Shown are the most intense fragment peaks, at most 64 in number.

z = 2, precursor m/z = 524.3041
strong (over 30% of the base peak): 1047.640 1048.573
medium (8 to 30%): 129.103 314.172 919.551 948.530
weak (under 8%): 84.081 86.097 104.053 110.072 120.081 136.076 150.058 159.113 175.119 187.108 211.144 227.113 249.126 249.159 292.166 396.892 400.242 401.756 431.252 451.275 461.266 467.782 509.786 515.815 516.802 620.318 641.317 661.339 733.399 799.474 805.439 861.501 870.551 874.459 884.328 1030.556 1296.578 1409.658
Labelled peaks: imm(K-NH3) 84.081, imm(L/I) 86.097, imm(M) 104.053, y1 150.058, a2 159.113, b2 187.108, y2 249.126, b7^2 400.242, y7^2 431.252, y5 620.318, y6 733.399, b7 799.474, y7 861.501, y8 948.530
Best candidate: VSKLRSQVM (very likely)
Chemical formula: C44H82N14O13S
Theoretical neutral mass: 1046.5906 Da
Bonds covered: 6 of 8
From protein: Nonsense-mediated mRNA decay factor SMG9 (SMG9, Q9H0W8)
Residues the ladder does not order: R5-Q7

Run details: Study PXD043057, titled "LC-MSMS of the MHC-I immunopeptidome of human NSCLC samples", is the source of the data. Sample: Homo sapiens. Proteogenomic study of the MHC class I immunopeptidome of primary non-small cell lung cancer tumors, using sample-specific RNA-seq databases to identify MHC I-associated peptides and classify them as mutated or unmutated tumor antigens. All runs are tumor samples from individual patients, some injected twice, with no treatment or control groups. Recorded for this sample: material: lung tumor tissue; clinical group: non-small cell lung carcinoma; extract: MHC class I immunoprecipitation (W6/32), eluted peptides. These are peptides measured without any protease digest. Acquired on orbitrap.